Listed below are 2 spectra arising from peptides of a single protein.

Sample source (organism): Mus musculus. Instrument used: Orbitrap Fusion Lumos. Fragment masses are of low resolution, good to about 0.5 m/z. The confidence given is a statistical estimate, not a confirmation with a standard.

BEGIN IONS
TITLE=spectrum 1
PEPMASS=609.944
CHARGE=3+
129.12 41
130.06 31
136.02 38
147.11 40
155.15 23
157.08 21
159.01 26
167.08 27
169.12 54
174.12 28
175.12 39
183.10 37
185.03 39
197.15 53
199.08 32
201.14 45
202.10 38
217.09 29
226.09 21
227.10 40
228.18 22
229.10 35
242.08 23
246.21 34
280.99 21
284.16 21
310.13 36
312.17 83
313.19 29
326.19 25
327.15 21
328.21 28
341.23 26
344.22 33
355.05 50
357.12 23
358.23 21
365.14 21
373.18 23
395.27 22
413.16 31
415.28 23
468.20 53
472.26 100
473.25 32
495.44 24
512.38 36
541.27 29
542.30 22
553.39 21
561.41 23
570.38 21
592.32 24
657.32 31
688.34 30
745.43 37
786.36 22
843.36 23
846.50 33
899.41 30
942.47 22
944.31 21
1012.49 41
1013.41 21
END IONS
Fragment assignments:
147.11: y1 +K
246.21: y2 +V
472.26: y4 +PE
786.36: y6 +FS[Phospho]
843.36: y7 +G
944.31: y8 +T
129.12: y1-H2O
357.12: y3-H2O
541.27: y5-H3PO4
688.34: y6-H3PO4
745.43: y7-H3PO4
373.18: y7-H3PO4(2+)
570.38: y10-H2O(2+)
242.08: b3-NH3
174.12: a2
328.21: a4
473.25: y4 M+1
Peptide: NSGPVSEVNTGFS[Phospho]PEVK (0.99)

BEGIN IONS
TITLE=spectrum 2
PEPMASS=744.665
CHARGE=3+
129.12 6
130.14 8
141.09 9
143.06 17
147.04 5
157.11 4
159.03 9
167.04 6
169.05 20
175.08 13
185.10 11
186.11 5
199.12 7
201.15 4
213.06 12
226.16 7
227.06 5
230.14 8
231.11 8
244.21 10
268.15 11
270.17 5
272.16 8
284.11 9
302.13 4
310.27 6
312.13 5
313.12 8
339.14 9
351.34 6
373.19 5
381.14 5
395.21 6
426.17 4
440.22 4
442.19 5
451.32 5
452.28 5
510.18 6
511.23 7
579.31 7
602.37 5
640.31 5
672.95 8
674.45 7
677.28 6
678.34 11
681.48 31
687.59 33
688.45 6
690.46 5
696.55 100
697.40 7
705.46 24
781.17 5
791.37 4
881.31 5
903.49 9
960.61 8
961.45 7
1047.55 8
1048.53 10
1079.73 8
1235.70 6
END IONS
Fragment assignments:
147.04: y1 +K
284.11: y2 +H
510.18: y4 +PE
677.28: y5 +S[Phospho]
339.14: y5(2+)
143.06: b2 +AA
272.16: b3 +E
373.19: b4 +T
640.31: b7 +PAV
451.32: b10(2+) +ASC
129.12: y1-H2O
130.14: y1-NH3
395.21: y3-H2O
579.31: y5-H3PO4
678.34: y6-H3PO4
903.49: y8-H3PO4
960.61: y9-H3PO4
1047.55: y10-H3PO4
244.21: a3
159.03: Imm-W
Peptide: AAETPAVASCWSGPQVS[Phospho]PEHK (0.99)

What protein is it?
Serine/arginine repetitive matrix protein 2 (Srrm2, Q8BTI8).